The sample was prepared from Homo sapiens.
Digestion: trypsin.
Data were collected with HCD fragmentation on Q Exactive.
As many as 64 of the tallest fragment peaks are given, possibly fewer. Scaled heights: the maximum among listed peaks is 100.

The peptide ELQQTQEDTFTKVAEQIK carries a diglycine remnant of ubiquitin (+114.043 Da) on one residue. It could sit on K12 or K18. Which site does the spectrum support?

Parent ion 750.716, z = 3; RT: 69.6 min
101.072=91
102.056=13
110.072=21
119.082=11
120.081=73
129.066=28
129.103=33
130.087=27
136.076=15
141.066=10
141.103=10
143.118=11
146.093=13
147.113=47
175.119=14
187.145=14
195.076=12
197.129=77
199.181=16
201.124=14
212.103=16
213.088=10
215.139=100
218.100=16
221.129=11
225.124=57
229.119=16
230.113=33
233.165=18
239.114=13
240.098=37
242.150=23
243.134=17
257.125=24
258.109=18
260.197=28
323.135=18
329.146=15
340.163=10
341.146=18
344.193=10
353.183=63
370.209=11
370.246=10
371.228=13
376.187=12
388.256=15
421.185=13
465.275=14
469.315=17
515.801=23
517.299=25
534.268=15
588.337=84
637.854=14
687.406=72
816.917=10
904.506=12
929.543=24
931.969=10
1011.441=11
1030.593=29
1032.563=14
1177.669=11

K12 is the modified position, so the peptide reads ELQQTQEDTFTK[+114.0429]VAEQIK. A modification at K12 accounts for y1+ at 147.113, y5+ at 588.337 and y6+ at 687.406, whereas one at K18 does not.

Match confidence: almost certain, 99%
Peak identities: 101.07 [Imm-Q], 102.06 [a1+], 120.08 [Imm-F], 129.10 [y1-H2O+], 130.09 [y1-NH3+], 147.11 [y1+], 212.10 [internal QT-H2O], 215.14 [a2+], 225.12 [b2-H2O+], 230.11 [internal QT], 240.10 [internal QE-H2O], 242.15 [internal LQ], 243.13 [b2+], 257.13 [internal QQ], 258.11 [internal QE], 260.20 [y2+], 329.15 [internal AEQ], 344.19 [internal TK[+114.0429]], 353.18 [b3-H2O+], 370.21 [internal LQQ], 370.25 [y3-H2O+], 371.23 [y3-NH3+], 388.26 [y3+], 465.28 [y7++], 515.80 [y8++], 517.30 [y4+], 588.34 [y5+], 687.41 [y6+], 816.92 [y13-H2O++], 929.54 [y7+], 931.97 [y15-NH3++], 1030.59 [y8+], 1177.67 [y9+]